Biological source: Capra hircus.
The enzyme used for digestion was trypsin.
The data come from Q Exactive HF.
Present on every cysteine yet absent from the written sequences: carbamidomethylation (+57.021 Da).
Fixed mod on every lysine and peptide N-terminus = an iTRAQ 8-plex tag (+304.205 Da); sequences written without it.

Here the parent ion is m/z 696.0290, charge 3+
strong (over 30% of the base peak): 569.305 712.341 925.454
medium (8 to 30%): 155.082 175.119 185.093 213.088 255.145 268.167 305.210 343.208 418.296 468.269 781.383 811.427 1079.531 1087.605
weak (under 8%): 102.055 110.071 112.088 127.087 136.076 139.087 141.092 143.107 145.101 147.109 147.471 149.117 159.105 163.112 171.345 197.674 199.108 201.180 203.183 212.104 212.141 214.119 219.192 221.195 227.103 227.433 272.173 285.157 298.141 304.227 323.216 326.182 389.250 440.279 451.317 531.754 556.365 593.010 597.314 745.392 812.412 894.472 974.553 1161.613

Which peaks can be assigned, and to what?
102.055 -> imm. E; 112.088 -> imm. R-NH3; 127.087 -> internal PG-CO; 136.076 -> imm. Y; 155.082 -> internal PG; 175.119 -> y1; 185.093 -> internal PD-CO; 199.108 -> internal PE-CO; 212.104 -> internal NP; 213.088 -> internal PD; 214.119 -> internal VN; 227.103 -> internal PE; 255.145 -> y2-NH3; 268.167 -> internal PGL; 272.173 -> y2; 285.157 -> y5(2+); 298.141 -> internal PEA; 305.210 -> intact tag; 326.182 -> y3-NH3; 343.208 -> y3; 440.279 -> a1; 468.269 -> b1; 569.305 -> y5; 597.314 -> b2; 712.341 -> b3; 745.392 -> y14(2+); 781.383 -> y7; 811.427 -> b4; 894.472 -> y8; 925.454 -> b5; 1079.531 -> b7; 1161.613 -> y11

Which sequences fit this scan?
1. YEDVNPGLLPDPEAPR, 99%

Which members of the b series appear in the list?
b1, b2, b3, b4, b5 and b7.

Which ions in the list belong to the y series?
y1, y2, y3, y5, y7, y8, y11 and y14.

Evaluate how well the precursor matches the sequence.
m/z (calc) = 696.0301; error = -1.6 ppm.